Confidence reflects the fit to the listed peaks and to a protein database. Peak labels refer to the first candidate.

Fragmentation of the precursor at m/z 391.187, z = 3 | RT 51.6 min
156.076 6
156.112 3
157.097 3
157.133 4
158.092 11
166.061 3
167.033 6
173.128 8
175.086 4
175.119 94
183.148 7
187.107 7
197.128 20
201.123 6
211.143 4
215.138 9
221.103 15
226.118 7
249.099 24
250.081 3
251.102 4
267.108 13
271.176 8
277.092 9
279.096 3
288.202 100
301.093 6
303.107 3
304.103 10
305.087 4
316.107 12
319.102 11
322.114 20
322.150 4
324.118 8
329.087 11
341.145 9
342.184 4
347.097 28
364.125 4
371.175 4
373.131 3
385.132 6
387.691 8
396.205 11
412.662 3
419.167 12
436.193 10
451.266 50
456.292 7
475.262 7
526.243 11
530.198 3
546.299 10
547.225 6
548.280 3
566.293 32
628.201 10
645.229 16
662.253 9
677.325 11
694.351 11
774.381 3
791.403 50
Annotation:
y2+	288.20
y1+	175.12
y3+	451.27
y6+	791.40
y4+	566.29
internal-EH-H2O	249.10
internal-EH	267.11
y5-NH3+	677.33
y1-NH3+	158.09
y6++	396.21
y5+	694.35
internal-PQD	341.15
y2-NH3+	271.18
y6-NH3++	387.69
internal-PQ	226.12
b3-NH3+	364.13
internal-DY-CO	251.10
internal-DY	279.10
y6-NH3+	774.38
y4-H2O+	548.28
Putative peptide: NEHPQDYLR (prob. 0.99)
Mods: none
Theoretical neutral mass: 1170.5418 Da
Source protein: Pirin domain protein (SPO1737, Q5LSN0)
Protein positions: 46-54
Neutral mass: 1170.539 Da
Order not shown by the fragments: N1-H3

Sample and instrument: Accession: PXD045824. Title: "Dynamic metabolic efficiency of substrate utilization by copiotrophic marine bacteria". The study covers Alteromonas macleodii and Ruegeria pomeroyi DSS-3. The sample: strain: DSS-3; material: cells; medium: acetate. Proteins were cut into peptides with trypsin. Mass spectrometer used: Orbitrap Fusion.